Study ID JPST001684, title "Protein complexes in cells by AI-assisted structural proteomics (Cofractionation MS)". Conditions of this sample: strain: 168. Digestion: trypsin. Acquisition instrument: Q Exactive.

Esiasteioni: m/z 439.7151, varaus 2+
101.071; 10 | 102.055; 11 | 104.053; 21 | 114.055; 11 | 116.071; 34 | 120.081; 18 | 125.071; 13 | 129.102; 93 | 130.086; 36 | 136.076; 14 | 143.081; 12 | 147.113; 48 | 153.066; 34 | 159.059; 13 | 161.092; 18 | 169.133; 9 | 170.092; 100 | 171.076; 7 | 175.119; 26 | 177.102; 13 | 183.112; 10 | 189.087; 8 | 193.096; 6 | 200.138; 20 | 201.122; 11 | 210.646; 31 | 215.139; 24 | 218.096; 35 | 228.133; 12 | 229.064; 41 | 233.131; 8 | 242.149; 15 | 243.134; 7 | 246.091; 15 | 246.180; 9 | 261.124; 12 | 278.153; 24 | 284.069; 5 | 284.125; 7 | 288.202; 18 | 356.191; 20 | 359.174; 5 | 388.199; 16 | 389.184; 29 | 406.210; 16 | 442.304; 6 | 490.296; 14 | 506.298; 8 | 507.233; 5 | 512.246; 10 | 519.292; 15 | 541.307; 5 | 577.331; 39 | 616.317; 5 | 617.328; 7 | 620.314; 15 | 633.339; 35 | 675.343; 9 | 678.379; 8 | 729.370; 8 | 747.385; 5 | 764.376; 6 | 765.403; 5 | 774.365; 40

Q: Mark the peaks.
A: 147.113 (y1), 278.153 (y2), 406.210 (y3), 519.292 (y4), 633.339 (y5), 764.376 (y6), 246.091 (b2), 129.102 (y1-H2O), 130.086 (y1-NH3), 261.124 (y2-NH3), 388.199 (y3-H2O), 389.184 (y3-NH3), 616.317 (y5-NH3), 229.064 (b2-NH3), 218.096 (a2), 356.191 (internal NIQ), 359.174 (internal MNI), 101.071 (imm. Q), 104.053 (imm. M)

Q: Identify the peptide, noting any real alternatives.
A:
#1 NMNIQMK [0.99]

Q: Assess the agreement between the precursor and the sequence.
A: Taking 439.7148 as the calculated m/z, the error equals +0.7 ppm.

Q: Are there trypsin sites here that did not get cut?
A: No, none.

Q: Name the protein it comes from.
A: Exodeoxyribonuclease 7 large subunit (xseA, P54521), residues 373 to 379.